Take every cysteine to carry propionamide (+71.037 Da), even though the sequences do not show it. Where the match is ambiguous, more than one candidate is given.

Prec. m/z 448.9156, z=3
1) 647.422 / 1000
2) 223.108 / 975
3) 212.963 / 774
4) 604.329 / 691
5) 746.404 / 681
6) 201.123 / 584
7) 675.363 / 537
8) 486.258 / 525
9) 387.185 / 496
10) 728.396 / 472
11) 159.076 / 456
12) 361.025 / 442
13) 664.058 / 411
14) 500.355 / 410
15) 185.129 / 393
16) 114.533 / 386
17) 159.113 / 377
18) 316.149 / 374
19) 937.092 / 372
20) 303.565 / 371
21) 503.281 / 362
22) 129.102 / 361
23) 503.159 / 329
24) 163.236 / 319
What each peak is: 129.102 y1-H2O, 159.076 b2, 316.149 internal SID, 387.185 b4, 486.258 b5, 503.281 y4, 604.329 y5, 675.363 y6, 728.396 y7-H2O, 746.404 y7
Top hit: ASIDVIAATENIK - secure, 99%
Modified residues: none
Calculated monoisotopic mass: 1343.7296 Da
Explained intensity: 41%
Cleavages seen: 7 of 12
Protein: Integrin alpha-6 (ITGA6, E1BFQ6)
Position in protein: 1016-1028
Taxon: Bos taurus
Measured neutral mass: 1343.725 Da
Order not fixed by the main ion series: A1-S2, I3-D4, E10-K13

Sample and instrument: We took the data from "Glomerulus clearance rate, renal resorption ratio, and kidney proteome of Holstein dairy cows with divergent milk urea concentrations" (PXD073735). This one is from Bos taurus. Sample conditions: strain: German Holstein; material: kidney cortex and medulla; medium: total mixed ration, 15% crude protein. Proteins were proteolysed with trypsin. Data acquired on Q Exactive HF.